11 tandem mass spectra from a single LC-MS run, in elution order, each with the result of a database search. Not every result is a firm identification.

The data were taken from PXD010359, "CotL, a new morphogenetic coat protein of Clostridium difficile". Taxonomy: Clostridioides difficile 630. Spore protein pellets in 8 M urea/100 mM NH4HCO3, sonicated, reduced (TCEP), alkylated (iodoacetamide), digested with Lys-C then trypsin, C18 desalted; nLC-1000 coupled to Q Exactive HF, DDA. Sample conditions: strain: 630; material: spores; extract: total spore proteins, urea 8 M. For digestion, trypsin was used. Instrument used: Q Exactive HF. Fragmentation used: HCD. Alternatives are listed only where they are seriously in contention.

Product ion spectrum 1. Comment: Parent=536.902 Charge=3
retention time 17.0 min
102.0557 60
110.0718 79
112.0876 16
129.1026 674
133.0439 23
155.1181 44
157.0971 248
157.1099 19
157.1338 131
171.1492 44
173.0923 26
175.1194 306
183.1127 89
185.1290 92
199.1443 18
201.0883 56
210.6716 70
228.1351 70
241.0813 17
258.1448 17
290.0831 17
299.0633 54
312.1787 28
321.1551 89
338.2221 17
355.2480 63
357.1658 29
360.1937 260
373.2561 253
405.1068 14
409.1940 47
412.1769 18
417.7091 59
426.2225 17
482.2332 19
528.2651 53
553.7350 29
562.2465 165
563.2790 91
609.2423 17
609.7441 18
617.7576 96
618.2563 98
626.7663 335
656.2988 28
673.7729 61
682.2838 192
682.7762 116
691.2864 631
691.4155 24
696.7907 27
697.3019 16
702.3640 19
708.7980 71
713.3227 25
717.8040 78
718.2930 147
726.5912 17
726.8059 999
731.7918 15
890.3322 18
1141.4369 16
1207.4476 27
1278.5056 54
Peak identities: 175.1194: y1 +R, 312.1787: y2 +H, 426.2225: y3 +N, 563.2790: y4 +H, 360.1937: y5^2 +R, 417.7091: y6^2 +D, 482.2332: y7^2 +E, 562.2465: y8^2 +C(cam), 626.7663: y9^2 +E, 691.2864: y10^2 +E, 726.8059: y11^2 +A, 157.0971: b1 +(carb)-L, 228.1351: b2 +A, 890.3322: b7, 717.8040: b11^2, 157.1099: y1-H2O, 409.1940: y3-NH3, 702.3640: y5-NH3, 553.7350: y8-NH3^2, 617.7576: y9-H2O^2, 618.2563: y9-NH3^2, 682.2838: y10-H2O^2, 682.7762: y10-NH3^2, 718.2930: y11-NH3^2, 708.7980: b11-H2O^2, 129.1026: a1, 173.0923: internal AE-CO, 201.0883: internal AE, 290.0831: internal EC(cam), 405.1068: internal C(cam)ED, 102.0557: E immonium, 110.0718: H immonium, 112.0876: R-NH3 immonium, 133.0439: C(cam) immonium
Candidates, best first:
1) (carb)-LAEEC(cam)EDRHNHR 85%
2) none of these 15%
Precursor neutral mass: 1607.684 Da | Order not fixed by the main ion series: none

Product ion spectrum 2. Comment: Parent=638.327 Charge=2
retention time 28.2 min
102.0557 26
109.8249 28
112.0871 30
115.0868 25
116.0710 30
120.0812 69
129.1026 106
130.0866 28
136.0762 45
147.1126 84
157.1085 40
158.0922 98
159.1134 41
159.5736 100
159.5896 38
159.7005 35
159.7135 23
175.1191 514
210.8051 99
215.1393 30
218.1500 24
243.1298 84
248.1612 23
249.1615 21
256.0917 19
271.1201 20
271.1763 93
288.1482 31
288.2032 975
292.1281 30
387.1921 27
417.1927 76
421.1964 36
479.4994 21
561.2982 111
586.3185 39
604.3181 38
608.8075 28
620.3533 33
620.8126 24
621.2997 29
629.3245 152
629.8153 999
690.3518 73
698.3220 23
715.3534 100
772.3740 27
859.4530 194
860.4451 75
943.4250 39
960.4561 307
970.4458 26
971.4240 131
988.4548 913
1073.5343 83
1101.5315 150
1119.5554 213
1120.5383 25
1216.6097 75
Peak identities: 175.1191: y1 +R, 288.2032: y2 +I, 561.2982: y5 +GSE, 690.3518: y6 +Q(deam), 860.4451: y8 +GL, 1119.5554: y10 +MQ, 288.1482: b2 +RM, 586.3185: b5 +QGL, 715.3534: b6 +Q(deam), 772.3740: b7 +G, 988.4548: b9 +SE, 1101.5315: b10 +I, 157.1085: y1-H2O, 158.0922: y1-NH3, 271.1763: y2-NH3, 271.1201: b2-NH3, 698.3220: b6-NH3, 421.1964: b8-H2O^2, 970.4458: b9-H2O, 971.4240: b9-NH3, 960.4561: a9, 1073.5343: a10, 629.3245: precursor-H2O^2, 629.8153: precursor-NH3^2, 102.0557: E immonium, 112.0871: R-NH3 immonium
Candidates, best first:
1) RMQGLQ(deam)GSEIR 85%
2) RMQ(deam)GLQGSEIR 10%
The site of the modification is ambiguous.
Precursor neutral mass: 1274.639 Da | Order not fixed by the main ion series: G4-L5, S8-E9

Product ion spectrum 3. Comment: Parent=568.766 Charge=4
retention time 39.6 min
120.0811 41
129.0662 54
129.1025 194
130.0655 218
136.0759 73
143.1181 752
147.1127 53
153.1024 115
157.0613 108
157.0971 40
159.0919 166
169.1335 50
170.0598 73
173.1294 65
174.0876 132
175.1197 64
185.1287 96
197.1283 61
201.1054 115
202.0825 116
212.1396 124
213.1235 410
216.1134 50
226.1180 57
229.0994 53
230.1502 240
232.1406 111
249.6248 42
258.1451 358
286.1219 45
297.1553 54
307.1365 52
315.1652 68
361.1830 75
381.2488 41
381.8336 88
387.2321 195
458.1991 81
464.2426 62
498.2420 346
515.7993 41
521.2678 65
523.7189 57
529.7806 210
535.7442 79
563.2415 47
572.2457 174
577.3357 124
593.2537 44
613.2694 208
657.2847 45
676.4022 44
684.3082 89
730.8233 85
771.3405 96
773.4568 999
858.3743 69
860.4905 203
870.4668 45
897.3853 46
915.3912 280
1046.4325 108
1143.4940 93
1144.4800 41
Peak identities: 175.1197: y1 +R, 232.1406: y2 +G, 361.1830: y3 +E, 498.2420: y4 +H, 249.6248: y4^2, 613.2694: y5 +N(deam), 307.1365: y5^2, 684.3082: y6 +A, 771.3405: y7 +S, 858.3743: y8 +S, 915.3912: y9 +G, 458.1991: y9^2, 1046.4325: y10 +M, 523.7189: y10^2, 1143.4940: y11 +P, 572.2457: y11^2, 381.8336: y11^3, 202.0825: b2 +NS, 315.1652: b3 +L, 897.3853: y9-H2O, 563.2415: y11-H2O^2, 297.1553: b3-H2O, 174.0876: a2, 286.1219: internal PMG, 159.0919: W immonium
Candidates, best first:
1) NSLTNKPTWSPMGSSAN(deam)HEGR 99%
Precursor neutral mass: 2271.035 Da | Order not fixed by the main ion series: N1-S2, T4-S10

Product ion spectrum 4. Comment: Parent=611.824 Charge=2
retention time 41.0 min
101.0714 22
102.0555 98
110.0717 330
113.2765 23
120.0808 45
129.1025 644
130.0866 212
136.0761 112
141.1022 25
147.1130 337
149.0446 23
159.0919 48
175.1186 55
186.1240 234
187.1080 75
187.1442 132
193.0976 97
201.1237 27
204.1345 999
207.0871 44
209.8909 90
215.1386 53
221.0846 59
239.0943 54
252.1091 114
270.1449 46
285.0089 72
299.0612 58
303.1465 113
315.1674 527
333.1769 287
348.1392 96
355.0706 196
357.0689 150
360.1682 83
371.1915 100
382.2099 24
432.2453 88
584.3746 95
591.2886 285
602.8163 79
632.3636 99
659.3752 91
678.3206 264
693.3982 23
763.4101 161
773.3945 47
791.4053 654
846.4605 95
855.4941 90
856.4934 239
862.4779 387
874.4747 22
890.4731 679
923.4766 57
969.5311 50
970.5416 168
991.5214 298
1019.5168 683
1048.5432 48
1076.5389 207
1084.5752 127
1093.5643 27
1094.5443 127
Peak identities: 147.1130: y1 +K, 204.1345: y2 +G, 333.1769: y3 +E, 432.2453: y4 +V, 632.3636: y6 +SL, 846.4605: y8 +VD, 591.2886: b4, 678.3206: b5 +S, 791.4053: b6 +L, 890.4731: b7 +V, 1019.5168: b8 +E, 1076.5389: b9 +G, 129.1025: y1-H2O, 130.0866: y1-NH3, 186.1240: y2-H2O, 187.1080: y2-NH3, 315.1674: y3-H2O, 360.1682: b2-NH3, 773.3945: b6-H2O, 193.0976: a1, 763.4101: a6, 862.4779: a7, 991.5214: a8, 1048.5432: a9, 602.8163: precursor-H2O^2, 201.1237: internal SL, 102.0555: E immonium, 136.0761: Y immonium
Candidates, best first:
1) (cam)-YRVDSLVEGK 70%
2) none of these 30%
Precursor neutral mass: 1221.633 Da

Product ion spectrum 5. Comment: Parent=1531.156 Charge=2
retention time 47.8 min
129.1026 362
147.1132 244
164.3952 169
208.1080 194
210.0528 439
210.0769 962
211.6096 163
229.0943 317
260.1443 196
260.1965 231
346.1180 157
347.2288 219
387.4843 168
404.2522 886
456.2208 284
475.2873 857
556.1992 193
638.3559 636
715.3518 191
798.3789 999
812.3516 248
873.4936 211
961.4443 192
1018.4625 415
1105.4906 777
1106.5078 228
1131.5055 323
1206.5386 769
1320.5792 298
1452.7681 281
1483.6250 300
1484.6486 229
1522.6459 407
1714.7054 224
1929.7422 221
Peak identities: 147.1132: y1 +K, 260.1965: y2 +I, 347.2288: y3 +S, 404.2522: y4 +G, 475.2873: y5 +A, 638.3559: y6 +Y, 798.3789: y7 +C(cam), 961.4443: y8 +Y, 1018.4625: y9 +G, 1105.4906: y10 +S, 1206.5386: y11 +T, 1320.5792: y12 +N, 1483.6250: y13 +Y, 1714.7054: y15 +C(cam)A, 260.1443: b2 +MK, 715.3518: b6, 1131.5055: b10, 129.1026: y1-H2O, 229.0943: internal NN, 346.1180: internal NC(cam)A, 456.2208: internal NNNL
Candidates, best first:
1) MKNNNLNC(cam)AATNC(cam)AYNTSGYC(cam)YAGSIK picked at isotope +1 95%
Precursor neutral mass: 3060.297 Da (M+1 peak) | Order not fixed by the main ion series: M1-K2, N3-L6, N7-A10, T11-N12, C13-A14

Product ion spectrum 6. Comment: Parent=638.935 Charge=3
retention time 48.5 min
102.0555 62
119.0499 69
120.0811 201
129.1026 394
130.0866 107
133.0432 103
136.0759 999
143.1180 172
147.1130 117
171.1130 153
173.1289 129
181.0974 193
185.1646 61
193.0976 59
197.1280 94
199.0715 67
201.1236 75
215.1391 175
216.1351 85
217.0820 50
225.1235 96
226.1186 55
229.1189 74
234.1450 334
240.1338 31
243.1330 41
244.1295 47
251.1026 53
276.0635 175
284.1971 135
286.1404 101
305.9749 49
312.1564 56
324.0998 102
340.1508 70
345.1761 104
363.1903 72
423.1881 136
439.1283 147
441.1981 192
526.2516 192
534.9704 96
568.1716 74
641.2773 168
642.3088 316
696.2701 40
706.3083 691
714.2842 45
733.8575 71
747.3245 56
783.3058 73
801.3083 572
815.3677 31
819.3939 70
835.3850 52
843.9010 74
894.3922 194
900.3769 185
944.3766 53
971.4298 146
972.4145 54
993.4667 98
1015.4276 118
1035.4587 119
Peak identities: 147.1130: y1 +K, 234.1450: y2 +S, 363.1903: y3 +E, 526.2516: y4 +Y, 641.2773: y5 +D, 801.3083: y6 +C(cam), 900.3769: y7 +V, 324.0998: b2 +YC(cam), 439.1283: b3 +D, 944.3766: b7, 1015.4276: b8 +A, 129.1026: y1-H2O, 130.0866: y1-NH3, 216.1351: y2-H2O, 345.1761: y3-H2O, 143.1180: internal AV-CO, 171.1130: internal AV, 199.0715: internal ES-H2O, 217.0820: internal ES, 244.1295: internal DK, 276.0635: internal C(cam)D, 568.1716: internal C(cam)DYE, 102.0555: E immonium, 120.0811: F immonium, 133.0432: C(cam) immonium, 136.0759: Y immonium
Candidates, best first:
1) YC(cam)DKFTQ(deam)AVC(cam)DYESK 90%
Precursor neutral mass: 1913.783 Da | Order not fixed by the main ion series: Y1-C2, K4-Q7

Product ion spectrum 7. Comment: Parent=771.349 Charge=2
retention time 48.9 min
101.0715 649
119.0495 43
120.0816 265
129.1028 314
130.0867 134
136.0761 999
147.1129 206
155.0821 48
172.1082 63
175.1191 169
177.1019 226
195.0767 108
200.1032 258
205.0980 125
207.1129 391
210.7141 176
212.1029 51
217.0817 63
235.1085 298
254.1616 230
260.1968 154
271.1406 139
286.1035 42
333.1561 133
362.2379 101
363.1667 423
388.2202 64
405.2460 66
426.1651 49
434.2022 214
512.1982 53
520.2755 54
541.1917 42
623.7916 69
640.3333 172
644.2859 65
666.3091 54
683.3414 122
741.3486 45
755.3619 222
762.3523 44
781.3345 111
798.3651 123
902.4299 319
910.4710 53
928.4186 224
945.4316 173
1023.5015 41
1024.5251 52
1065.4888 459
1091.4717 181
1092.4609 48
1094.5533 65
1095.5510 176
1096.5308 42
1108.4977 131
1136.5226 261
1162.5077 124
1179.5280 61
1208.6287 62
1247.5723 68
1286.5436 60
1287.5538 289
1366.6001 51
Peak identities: 147.1129: y1 +K, 405.2460: y3 +SK(carb), 520.2755: y4 +D, 683.3414: y5 +Y, 798.3651: y6 +D, 945.4316: y7 +F, 1108.4977: y8 +Y, 1179.5280: y9 +A, 235.1085: b2 +YA, 363.1667: b3 +Q, 434.2022: b4 +A, 129.1028: y1-H2O, 130.0867: y1-NH3, 388.2202: y3-NH3, 666.3091: y5-NH3, 781.3345: y6-NH3, 1091.4717: y8-NH3, 1162.5077: y9-NH3, 207.1129: a2, 762.3523: precursor-H2O^2, 172.1082: internal AQ-CO, 200.1032: internal AQ, 271.1406: internal AQA, 426.1651: internal YFD, 541.1917: internal FDYD, 101.0715: Q immonium, 120.0816: F immonium, 136.0761: Y immonium
Candidates, best first:
1) YAQAYFDYDSK(carb)K 90%
Precursor neutral mass: 1540.683 Da | Order not fixed by the main ion series: Y1-A2, S10-K11

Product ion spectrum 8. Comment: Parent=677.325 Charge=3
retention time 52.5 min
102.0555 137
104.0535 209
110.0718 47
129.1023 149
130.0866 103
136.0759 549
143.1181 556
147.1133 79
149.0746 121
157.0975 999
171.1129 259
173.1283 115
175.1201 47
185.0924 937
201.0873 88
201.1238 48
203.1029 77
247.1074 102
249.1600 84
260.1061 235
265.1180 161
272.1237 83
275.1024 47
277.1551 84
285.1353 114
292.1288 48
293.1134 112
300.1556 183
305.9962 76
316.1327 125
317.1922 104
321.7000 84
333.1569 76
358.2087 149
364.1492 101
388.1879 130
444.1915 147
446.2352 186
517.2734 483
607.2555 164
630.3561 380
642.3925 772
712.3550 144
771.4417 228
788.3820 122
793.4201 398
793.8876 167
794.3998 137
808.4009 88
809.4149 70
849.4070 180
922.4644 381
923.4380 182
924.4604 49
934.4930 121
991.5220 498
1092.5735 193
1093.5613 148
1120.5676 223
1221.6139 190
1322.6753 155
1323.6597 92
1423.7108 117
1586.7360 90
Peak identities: 147.1133: y1 +K, 642.3925: y5, 321.7000: y5^2, 771.4417: y6 +E, 934.4930: y7 +Y, 991.5220: y8 +G, 1120.5676: y9 +E, 1221.6139: y10 +T, 1322.6753: y11 +T, 1423.7108: y12 +T, 712.3550: y12^2, 793.8876: y13^2 +Y, 923.4380: y15^2 +MQ, 185.0924: b2 +(+26)-SA, 316.1327: b3 +M, 444.1915: b4 +Q, 607.2555: b5 +Y, 129.1023: y1-H2O, 130.0866: y1-NH3, 849.4070: y14-NH3^2, 157.0975: a2, 203.1029: internal TT, 247.1074: internal YT-H2O, 260.1061: internal MQ, 265.1180: internal YT, 275.1024: internal YE-H2O, 292.1288: internal QY, 293.1134: internal YE, 102.0555: E immonium, 104.0535: M immonium, 136.0759: Y immonium
Candidates, best first:
1) (+26)-SAMQYTTTEGYEPLREK 80%
2) none of these 20%
Precursor neutral mass: 2028.953 Da

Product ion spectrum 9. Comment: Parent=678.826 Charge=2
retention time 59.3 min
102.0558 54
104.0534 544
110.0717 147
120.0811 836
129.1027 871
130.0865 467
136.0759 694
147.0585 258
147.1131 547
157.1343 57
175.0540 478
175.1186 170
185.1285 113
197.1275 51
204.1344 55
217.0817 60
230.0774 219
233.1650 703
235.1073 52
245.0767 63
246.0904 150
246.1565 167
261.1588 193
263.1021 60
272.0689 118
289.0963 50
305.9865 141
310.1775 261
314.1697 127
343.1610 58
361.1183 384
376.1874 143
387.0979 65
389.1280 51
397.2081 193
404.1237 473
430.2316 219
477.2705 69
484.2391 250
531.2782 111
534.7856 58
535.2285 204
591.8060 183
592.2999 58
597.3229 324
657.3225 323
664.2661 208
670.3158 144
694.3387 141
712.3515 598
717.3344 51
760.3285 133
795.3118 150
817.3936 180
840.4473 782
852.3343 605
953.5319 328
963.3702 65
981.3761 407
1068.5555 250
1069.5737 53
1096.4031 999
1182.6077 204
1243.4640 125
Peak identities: 147.1131: y1 +K, 310.1775: y2 +Y, 397.2081: y3 +S, 484.2391: y4 +S, 597.3229: y5 +L, 712.3515: y6 +D, 840.4473: y7 +K, 953.5319: y8 +I, 477.2705: y8^2, 1068.5555: y9 +D, 534.7856: y9^2, 1182.6077: y10 +N, 591.8060: y10^2, 175.0540: b1 +(carb)-M, 289.0963: b2 +N, 404.1237: b3 +D, 760.3285: b6 +IKD, 129.1027: y1-H2O, 130.0865: y1-NH3, 694.3387: y6-H2O, 272.0689: b2-NH3, 387.0979: b3-NH3, 147.0585: a1, 670.3158: precursor-NH3^2, 230.0774: internal ND, 343.1610: internal NDI, 104.0534: M immonium, 136.0759: Y immonium
Candidates, best first:
1) (carb)-MNDIKDLSSYK 90%
Precursor neutral mass: 1355.637 Da | Order not fixed by the main ion series: none

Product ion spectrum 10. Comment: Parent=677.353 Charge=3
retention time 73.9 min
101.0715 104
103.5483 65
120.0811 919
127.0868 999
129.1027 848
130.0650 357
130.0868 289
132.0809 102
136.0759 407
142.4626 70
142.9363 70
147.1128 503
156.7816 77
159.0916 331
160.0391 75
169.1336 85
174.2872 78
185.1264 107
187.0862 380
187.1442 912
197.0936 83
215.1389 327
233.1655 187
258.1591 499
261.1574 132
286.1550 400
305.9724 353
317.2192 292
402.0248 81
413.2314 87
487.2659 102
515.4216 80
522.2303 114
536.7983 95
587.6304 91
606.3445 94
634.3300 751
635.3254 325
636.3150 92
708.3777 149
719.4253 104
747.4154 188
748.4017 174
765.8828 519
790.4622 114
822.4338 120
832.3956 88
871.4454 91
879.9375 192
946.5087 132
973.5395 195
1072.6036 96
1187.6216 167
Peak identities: 147.1128: y1 +K, 317.2192: y3 +GL, 973.5395: y8, 487.2659: y8^2, 1072.6036: y9 +V, 536.7983: y9^2, 1187.6216: y10 +D, 708.3777: y12^2 +DL, 765.8828: y13^2 +D, 822.4338: y14^2 +I, 286.1550: b2 +VW, 129.1027: y1-H2O, 130.0868: y1-NH3, 258.1591: a2, 159.0916: W immonium
Candidates, best first:
1) VWTIDDLDVNK(cam)EEVGLK 50%
2) VWTIDDLDVNKE(cam)EVGLK 10%
3) VWTIDDLDVNKEE(cam)VGLK 10%
4) none of these 30%
The site of the modification is ambiguous.
Precursor neutral mass: 2029.037 Da

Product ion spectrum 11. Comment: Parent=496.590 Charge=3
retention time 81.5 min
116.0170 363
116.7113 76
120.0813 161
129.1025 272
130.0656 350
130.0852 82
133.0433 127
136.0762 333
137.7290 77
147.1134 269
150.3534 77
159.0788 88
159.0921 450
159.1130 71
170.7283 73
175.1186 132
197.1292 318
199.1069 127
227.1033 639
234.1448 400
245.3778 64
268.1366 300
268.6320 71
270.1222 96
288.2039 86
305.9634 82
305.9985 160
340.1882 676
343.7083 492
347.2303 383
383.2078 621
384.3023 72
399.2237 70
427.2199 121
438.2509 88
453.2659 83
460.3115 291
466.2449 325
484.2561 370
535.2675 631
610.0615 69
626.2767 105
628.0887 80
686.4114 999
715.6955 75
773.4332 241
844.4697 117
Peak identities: 147.1134: y1 +K, 234.1448: y2 +S, 347.2303: y3 +L, 460.3115: y4 +I, 686.4114: y6 +PE, 343.7083: y6^2, 773.4332: y7 +S, 844.4697: y8 +A, 197.1292: b2 +(+26)-LG, 383.2078: b3 +W, 484.2561: b4 +T, 129.1025: y1-H2O, 130.0852: y1-NH3, 466.2449: b4-H2O, 626.2767: b5-H2O, 199.1069: internal PE-CO, 227.1033: internal PE, 340.1882: internal PEI, 427.2199: internal SPEI, 133.0433: C(cam) immonium, 159.0921: W immonium
Candidates, best first:
1) (+26)-LGWTC(cam)ASPEILSK 90%
Precursor neutral mass: 1486.748 Da | Order not fixed by the main ion series: L1-G2, P8-E9